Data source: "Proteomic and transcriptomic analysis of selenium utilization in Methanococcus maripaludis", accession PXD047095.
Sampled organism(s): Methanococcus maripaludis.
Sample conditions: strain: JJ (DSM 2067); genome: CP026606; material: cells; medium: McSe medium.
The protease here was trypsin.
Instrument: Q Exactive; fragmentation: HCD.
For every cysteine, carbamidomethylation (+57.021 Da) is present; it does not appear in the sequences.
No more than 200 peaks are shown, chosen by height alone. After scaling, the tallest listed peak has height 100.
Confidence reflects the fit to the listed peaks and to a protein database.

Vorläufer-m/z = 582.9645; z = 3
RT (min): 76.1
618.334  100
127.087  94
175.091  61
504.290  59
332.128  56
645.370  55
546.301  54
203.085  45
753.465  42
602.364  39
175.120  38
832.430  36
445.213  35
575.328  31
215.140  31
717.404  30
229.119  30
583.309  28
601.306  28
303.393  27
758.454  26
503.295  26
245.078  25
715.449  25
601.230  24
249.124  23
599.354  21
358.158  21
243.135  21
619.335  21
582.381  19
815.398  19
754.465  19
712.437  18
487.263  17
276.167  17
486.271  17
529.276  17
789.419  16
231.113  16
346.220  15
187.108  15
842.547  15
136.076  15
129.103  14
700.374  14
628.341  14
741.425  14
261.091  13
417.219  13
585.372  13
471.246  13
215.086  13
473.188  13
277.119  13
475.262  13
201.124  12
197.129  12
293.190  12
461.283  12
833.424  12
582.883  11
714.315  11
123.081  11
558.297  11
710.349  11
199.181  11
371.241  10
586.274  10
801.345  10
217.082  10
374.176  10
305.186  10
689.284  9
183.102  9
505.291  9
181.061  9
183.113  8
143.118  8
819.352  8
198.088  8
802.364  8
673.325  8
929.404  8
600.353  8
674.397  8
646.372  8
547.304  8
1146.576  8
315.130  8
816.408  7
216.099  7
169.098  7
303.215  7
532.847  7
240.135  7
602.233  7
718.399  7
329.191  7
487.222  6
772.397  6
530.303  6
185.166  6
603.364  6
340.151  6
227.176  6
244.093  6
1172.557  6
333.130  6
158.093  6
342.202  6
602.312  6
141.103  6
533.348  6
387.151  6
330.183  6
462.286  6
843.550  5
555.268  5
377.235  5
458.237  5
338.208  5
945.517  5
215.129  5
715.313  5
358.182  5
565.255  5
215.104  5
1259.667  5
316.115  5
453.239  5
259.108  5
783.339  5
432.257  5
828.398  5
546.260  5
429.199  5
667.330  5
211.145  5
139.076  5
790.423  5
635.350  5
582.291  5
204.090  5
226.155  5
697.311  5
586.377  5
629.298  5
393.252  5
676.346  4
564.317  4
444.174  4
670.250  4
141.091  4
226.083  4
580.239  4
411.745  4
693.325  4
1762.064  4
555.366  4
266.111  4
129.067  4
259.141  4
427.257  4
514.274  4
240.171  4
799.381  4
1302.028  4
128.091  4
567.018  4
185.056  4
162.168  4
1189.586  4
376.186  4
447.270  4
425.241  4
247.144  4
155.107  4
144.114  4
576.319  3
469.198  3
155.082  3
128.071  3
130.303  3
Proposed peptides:
1. AMEIIDELDVNGK[Carbamyl]TR, probability 90%
Monoisotopic mass: 1745.8618 Da
Precursor error: +5.6 ppm
Share of listed intensity explained: 31%
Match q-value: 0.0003
Precursor neutral mass: 1745.872 Da
Marked peaks: y1 +R (175.120), y2 +T (276.167), y3 +K[Carbamyl] (447.270), y4 +G (504.290), y5 +N (618.334), y6 +V (717.404), y7 +D (832.430), y8 +L (945.517), y10 +DE (1189.586), b2 +AM (203.085), b3 +E (332.128), b4 +I (445.213), b5 +I (558.297), b6 +D (673.325), b7 +E (802.364), y1-NH3 (158.093), y2-NH3 (259.141), y4-NH3 (487.263), y5-NH3 (601.306), y6-NH3 (700.374), y7-NH3 (815.398), y10-NH3 (1172.557), a2 (175.091), a4 (417.219), a5 (530.303), internal IID (342.202), internal MEI (374.176), internal EIID (471.246), internal DELD (473.188), b2 isotope (204.090), b3 isotope (333.130), y4 isotope (505.291), y5-NH3 isotope (602.312), y5 isotope (619.335), y7-NH3 isotope (816.408)